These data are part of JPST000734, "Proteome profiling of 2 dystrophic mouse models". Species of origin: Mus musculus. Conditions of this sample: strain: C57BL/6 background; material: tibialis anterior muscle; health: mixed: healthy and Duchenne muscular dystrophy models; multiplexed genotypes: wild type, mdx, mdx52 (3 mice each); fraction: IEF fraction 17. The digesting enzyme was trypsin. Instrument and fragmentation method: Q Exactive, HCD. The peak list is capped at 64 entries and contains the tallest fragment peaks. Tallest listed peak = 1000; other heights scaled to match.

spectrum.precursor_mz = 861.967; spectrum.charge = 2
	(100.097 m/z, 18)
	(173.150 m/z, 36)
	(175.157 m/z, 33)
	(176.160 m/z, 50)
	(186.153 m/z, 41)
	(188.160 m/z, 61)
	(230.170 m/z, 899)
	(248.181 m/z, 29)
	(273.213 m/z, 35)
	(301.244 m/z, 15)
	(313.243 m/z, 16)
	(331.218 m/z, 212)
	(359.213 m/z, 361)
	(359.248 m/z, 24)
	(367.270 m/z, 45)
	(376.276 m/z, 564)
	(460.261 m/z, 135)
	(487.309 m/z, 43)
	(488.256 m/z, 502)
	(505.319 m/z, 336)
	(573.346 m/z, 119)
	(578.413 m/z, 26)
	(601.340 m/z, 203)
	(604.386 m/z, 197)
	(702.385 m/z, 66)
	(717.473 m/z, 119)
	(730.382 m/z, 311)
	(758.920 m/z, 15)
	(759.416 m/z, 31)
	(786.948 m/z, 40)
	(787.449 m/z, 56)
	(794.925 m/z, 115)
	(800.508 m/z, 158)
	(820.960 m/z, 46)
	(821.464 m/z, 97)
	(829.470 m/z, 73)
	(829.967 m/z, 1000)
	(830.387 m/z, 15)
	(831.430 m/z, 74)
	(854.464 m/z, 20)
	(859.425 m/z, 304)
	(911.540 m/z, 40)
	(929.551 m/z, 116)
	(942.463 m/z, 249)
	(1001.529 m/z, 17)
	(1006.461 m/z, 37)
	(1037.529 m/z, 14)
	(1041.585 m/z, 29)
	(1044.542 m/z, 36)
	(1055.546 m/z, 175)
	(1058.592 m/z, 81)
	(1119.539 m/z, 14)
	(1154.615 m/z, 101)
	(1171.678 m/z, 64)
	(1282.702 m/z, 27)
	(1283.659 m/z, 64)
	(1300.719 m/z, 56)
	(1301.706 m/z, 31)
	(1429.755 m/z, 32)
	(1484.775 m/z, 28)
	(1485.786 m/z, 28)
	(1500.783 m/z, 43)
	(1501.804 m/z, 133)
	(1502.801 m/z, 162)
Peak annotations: 376.28 [y1], 505.32 [y2], 604.39 [y3], 717.47 [y4], 359.21 [b1], 488.26 [b2], 601.34 [b3], 730.38 [b4], 859.43 [b5], 1006.46 [b6], 1119.54 [b7], 359.25 [y1-NH3], 487.31 [y2-H2O], 800.51 [y5-CH4SO], 929.55 [y6-CH4SO], 1058.59 [y7-CH4SO], 1171.68 [y8-CH4SO], 1300.72 [y9-CH4SO], 942.46 [b6-CH4SO], 1055.55 [b7-CH4SO], 1154.62 [b8-CH4SO], 1283.66 [b9-CH4SO], 331.22 [a1], 460.26 [a2], 573.35 [a3], 702.39 [a4], 831.43 [a5], 829.97 [prec-CH4SO++], 230.17 [intact tag]
Best match: [TMT6plex]-EELEEM[Oxidation]LVEK[TMT6plex], near certain, 99%
Modifications: a TMT 6/10/11-plex tag on the N-terminus, oxidation on M6 and a TMT 6/10/11-plex tag on K10
Chemical formula: C69[13C]8H129N13[15N]2O26S
Theoretical neutral mass: 1721.9163 Da
Share of listed intensity explained: 81%
Bond coverage: 9 of 9
Protein match: Small ribosomal subunit protein uS9m (Mrps9, Q9D7N3)
Protein's organism: Mus musculus